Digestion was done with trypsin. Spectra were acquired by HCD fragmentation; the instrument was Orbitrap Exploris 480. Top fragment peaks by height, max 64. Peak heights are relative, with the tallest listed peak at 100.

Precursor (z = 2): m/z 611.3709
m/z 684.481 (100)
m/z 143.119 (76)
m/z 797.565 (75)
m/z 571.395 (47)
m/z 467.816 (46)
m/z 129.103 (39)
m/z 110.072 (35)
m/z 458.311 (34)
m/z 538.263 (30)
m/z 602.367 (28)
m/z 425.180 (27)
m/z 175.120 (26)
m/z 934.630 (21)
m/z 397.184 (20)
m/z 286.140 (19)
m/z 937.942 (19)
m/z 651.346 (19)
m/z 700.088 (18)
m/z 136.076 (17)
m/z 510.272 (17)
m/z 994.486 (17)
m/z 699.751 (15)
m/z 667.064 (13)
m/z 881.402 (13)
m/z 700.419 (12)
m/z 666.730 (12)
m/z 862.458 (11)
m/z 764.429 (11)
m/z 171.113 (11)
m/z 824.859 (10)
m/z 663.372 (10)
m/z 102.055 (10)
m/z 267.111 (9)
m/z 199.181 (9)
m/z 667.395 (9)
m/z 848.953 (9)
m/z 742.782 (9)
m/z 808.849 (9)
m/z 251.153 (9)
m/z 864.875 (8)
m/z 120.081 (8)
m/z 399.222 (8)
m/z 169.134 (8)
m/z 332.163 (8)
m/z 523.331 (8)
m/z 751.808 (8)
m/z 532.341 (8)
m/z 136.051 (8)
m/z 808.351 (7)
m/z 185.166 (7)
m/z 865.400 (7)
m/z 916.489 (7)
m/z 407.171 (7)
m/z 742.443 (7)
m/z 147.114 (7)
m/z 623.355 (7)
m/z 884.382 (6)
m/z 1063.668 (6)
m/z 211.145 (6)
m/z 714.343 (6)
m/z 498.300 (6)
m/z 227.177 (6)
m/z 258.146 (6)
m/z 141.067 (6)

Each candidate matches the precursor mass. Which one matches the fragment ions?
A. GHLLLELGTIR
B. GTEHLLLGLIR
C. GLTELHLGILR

B

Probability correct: 99%
Peaks accounted for: 175.120 is y1, 458.311 is y4, 571.395 is y5, 684.481 is y6, 797.565 is y7, 934.630 is y8, 467.816 is y8 2+, 1063.668 is y9, 532.341 is y9 2+, 425.180 is b4, 538.263 is b5, 651.346 is b6, 764.429 is b7, 523.331 is y9-H2O 2+, 141.067 is b2-H2O, 407.171 is b4-H2O, 397.184 is a4, 510.272 is a5, 623.355 is a6, 602.367 is prec-H2O 2+, 143.119 is int(LG-CO), 171.113 is int(LG), 199.181 is int(LL-CO), 227.177 is int(LL), 251.153 is int(HL), 267.111 is int(EH), 102.055 is Imm-E, 110.072 is Imm-H